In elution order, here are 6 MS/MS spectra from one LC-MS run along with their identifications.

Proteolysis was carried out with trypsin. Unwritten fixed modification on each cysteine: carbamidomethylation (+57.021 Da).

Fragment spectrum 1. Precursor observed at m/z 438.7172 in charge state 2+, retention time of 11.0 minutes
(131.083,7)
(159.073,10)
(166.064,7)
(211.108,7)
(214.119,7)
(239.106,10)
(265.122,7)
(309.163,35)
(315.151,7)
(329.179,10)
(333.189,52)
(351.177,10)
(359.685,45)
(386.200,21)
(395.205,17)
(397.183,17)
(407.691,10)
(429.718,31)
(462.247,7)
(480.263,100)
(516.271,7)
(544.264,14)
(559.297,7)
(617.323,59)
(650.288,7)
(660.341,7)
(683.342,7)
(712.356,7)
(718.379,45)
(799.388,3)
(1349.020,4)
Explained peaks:
ion	m/z
y3	333.189
y4	480.263
y5	617.323
y5^2	309.163
y6	718.379
y6^2	359.685
y7^2	395.205
b2	159.073
b4	397.183
b5	544.264
y4-18	462.247
y6-17^2	351.177
y7-18^2	386.200
a2	131.083
precursor-18^2	429.718
Peptide call: SATHFTGR (0.99)

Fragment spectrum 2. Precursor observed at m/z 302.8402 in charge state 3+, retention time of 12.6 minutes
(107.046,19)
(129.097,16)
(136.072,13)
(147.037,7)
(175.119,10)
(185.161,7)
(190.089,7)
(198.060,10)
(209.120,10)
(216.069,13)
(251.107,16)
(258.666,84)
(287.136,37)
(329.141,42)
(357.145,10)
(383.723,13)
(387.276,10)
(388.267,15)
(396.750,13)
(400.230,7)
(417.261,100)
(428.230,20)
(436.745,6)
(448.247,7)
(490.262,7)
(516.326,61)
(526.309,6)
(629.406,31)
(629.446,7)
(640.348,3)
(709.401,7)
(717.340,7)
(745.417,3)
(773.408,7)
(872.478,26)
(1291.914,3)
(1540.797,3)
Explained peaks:
ion	m/z
y1	175.119
y3	417.261
y4	516.326
y4^2	258.666
y5	629.406
y6^2	396.750
b4	490.262
y3-17	400.230
Peptide call: NYIVNKR (0.99)

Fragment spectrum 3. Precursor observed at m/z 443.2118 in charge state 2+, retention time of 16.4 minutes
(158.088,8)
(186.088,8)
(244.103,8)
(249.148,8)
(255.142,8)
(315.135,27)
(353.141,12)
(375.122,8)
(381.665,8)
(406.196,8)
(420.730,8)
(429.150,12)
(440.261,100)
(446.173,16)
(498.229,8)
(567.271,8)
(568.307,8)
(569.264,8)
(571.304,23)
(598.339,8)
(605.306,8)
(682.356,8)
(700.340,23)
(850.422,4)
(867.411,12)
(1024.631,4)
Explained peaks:
ion	m/z
y4	440.261
y5	571.304
y6	700.340
b2	186.088
b3	315.135
b4	446.173
y2-17	255.142
b4-17	429.150
a2	158.088
Peptide call: ANEMPAPR (0.90)

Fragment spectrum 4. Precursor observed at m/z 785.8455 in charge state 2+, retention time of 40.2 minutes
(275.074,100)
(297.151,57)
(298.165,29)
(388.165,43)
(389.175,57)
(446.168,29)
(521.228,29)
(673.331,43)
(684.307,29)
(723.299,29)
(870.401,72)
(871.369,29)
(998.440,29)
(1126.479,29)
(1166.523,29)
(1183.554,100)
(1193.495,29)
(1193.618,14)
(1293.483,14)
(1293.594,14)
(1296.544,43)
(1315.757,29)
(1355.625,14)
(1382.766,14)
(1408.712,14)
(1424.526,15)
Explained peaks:
ion	m/z
y4	521.228
y6	723.299
y7	870.401
y8	998.440
y9	1126.479
y10	1183.554
y11	1296.544
b2	275.074
b3	388.165
b11	1293.483
b12	1424.526
y3-18	389.175
y10-17	1166.523
AMNE internal	446.168
Peptide call: NCIGQQFAMNEMK (0.99)

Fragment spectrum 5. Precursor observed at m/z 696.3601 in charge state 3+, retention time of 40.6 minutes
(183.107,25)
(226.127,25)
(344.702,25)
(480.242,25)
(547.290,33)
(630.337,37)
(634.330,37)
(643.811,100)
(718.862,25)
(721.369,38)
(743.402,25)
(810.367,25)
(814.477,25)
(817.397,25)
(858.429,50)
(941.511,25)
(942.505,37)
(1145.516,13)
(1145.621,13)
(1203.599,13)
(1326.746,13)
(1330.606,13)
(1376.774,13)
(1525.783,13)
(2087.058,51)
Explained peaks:
ion	m/z
y5	547.290
y6	634.330
y7	721.369
y8	858.429
y9^2	480.242
y10	1145.516
b6	630.337
b7	743.402
b8	814.477
b10	942.505
b14-17^2	718.862
precursor	2087.058
Peptide call: RAATVMLAAGWTHSSPAGFR (0.90)

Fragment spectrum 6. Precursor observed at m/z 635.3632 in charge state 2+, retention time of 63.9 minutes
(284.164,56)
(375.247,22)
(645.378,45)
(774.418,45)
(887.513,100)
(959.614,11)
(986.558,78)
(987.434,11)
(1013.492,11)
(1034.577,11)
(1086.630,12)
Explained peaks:
ion	m/z
y3	375.247
y6	645.378
y7	774.418
y8	887.513
y9	986.558
b3	284.164
Peptide call: [Acetyl]-AAVVLENGVLSR (0.90)